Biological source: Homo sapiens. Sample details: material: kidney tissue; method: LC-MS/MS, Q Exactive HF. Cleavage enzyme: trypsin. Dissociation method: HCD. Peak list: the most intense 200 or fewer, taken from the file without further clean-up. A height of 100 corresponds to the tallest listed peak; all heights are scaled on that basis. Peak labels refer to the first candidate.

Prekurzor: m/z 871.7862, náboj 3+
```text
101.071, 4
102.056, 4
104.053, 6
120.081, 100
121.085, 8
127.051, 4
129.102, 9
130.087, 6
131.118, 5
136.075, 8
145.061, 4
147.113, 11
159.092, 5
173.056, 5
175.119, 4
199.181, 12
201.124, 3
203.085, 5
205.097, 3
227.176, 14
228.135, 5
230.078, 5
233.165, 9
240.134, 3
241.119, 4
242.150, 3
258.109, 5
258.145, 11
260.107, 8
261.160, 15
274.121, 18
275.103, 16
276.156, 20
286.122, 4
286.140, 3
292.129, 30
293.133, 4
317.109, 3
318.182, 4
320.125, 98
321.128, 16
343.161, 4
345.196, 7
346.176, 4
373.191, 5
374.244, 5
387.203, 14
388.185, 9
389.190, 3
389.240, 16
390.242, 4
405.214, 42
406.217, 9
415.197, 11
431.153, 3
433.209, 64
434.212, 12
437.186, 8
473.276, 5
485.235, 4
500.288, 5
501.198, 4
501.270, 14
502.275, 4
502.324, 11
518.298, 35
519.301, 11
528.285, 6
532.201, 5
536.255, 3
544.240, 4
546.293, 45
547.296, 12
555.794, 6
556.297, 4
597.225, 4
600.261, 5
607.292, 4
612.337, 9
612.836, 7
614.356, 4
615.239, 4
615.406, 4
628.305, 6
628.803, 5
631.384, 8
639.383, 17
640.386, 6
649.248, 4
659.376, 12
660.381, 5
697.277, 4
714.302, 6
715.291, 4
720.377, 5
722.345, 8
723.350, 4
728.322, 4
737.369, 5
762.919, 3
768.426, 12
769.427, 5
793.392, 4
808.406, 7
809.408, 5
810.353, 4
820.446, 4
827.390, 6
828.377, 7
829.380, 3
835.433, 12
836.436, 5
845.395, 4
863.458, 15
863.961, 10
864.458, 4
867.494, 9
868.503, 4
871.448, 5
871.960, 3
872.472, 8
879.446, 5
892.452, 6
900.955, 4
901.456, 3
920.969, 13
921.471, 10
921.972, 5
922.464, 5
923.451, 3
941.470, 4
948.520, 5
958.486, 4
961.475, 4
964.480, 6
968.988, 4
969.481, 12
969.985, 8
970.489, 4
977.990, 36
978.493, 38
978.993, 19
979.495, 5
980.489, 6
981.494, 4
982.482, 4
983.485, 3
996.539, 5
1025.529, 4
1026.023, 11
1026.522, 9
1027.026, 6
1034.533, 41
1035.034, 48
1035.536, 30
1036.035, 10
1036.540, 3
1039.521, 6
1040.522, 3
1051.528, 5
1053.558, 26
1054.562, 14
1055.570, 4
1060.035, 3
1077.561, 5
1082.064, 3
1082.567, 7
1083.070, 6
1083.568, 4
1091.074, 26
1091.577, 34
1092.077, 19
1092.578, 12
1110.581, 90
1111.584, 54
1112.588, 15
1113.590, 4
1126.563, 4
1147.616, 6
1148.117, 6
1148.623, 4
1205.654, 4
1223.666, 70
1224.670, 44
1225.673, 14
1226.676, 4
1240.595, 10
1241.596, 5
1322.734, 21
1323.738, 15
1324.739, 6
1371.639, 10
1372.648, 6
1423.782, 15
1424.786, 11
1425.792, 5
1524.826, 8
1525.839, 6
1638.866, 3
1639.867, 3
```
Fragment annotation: 147.113 [y1 +K] | 276.156 [y2 +E] | 389.240 [y3 +I] | 502.324 [y4 +L] | 639.383 [y5 +H] | 768.426 [y6 +E] | 867.494 [y7 +V] | 996.539 [y8 +E] | 1053.558 [y9 +G] | 1110.581 [y10 +G] | 555.794 [y10(2+)] | 1223.666 [y11 +L] | 612.337 [y11(2+)] | 1322.734 [y12 +V] | 1423.782 [y13 +T] | 1524.826 [y14 +T] | 762.919 [y14(2+)] | 1638.866 [y15 +N] | 863.458 [y16(2+) +S] | 920.969 [y17(2+) +D] | 977.990 [y18(2+) +N] | 1034.533 [y19(2+) +L] | 1091.074 [y20(2+) +L] | 1147.616 [y21(2+) +L] | 173.056 [b2 +N[Deamidated]G] | 320.125 [b3 +F] | 433.209 [b4 +L] | 546.293 [b5 +L] | 659.376 [b6 +L] | 129.102 [y1-H2O] | 130.087 [y1-NH3] | 258.145 [y2-H2O] | 1205.654 [y11-H2O] | 968.988 [y18-H2O(2+)] | 969.481 [y18-NH3(2+)] | 1025.529 [y19-H2O(2+)] | 1026.023 [y19-NH3(2+)] | 1082.064 [y20-H2O(2+)] | 1082.567 [y20-NH3(2+)] | 415.197 [b4-H2O] | 528.285 [b5-H2O] | 145.061 [a2] | 292.129 [a3] | 405.214 [a4] | 518.298 [a5] | 631.384 [a6] | 199.181 [int. LL-CO] | 201.124 [int. TV] | 205.097 [int. GF] | 227.176 [int. LL] | 228.135 [int. LN] | 230.078 [int. ND] | 233.165 [int. FL-CO] | 261.160 [int. FL] | 286.140 [int. GEV] | 317.109 [int. NDS] | 318.182 [int. GFL] | 343.161 [int. LND] | 374.244 [int. FLL] | 431.153 [int. NDSN] | 102.056 [Imm-E] | 120.081 [Imm-F] | 121.085 [Imm-F+i] | 293.133 [a3+i] | 321.128 [b3+i] | 390.242 [y3+i] | 406.217 [a4+i] | 434.212 [b4+i] | 519.301 [a5+i] | 547.296 [b5+i] | 556.297 [y10(2+)+i] | 612.836 [y11(2+)+i] | 640.386 [y5+i] | 660.381 [b6+i] | 769.427 [y6+i] | 863.961 [y16(2+)+i] | 864.458 [y16(2+)+2i] | 868.503 [y7+i] | 921.471 [y17(2+)+i] | 921.972 [y17(2+)+2i] | 969.985 [y18-NH3(2+)+i] | 970.489 [y18-NH3(2+)+2i] | 978.493 [y18(2+)+i] | 978.993 [y18(2+)+2i] | 979.495 [y18(2+)+3i] | 1026.522 [y19-NH3(2+)+i] | 1027.026 [y19-NH3(2+)+2i] | 1035.034 [y19(2+)+i] | 1035.536 [y19(2+)+2i] | 1036.035 [y19(2+)+3i] | 1054.562 [y9+i] | 1055.570 [y9+2i] | 1083.070 [y20-NH3(2+)+i] | 1083.568 [y20-NH3(2+)+2i] | 1091.577 [y20(2+)+i] | 1092.077 [y20(2+)+2i] | 1092.578 [y20(2+)+3i] | 1111.584 [y10+i] | 1112.588 [y10+2i] | 1113.590 [y10+3i] | 1148.117 [y21(2+)+i] | 1148.623 [y21(2+)+2i] | 1224.670 [y11+i] | 1225.673 [y11+2i] | 1226.676 [y11+3i] | 1323.738 [y12+i] | 1324.739 [y12+2i] | 1424.786 [y13+i] | 1425.792 [y13+2i] | 1525.839 [y14+i] | 1639.867 [y15+i]
Hits:
1. N[Deamidated]GFLLLNDSNTTVLGGEVEHLIEK [near certain]
Modifications: deamidation on N1
Chemical formula: C115H185N29O40
Backbone bonds with an ion: 22 of 23
From protein: Tudor domain-containing protein 3 (TDRD3, Q9H7E2)
Location: 44-67
Taxon: Homo sapiens
Observed mass: 2612.337 Da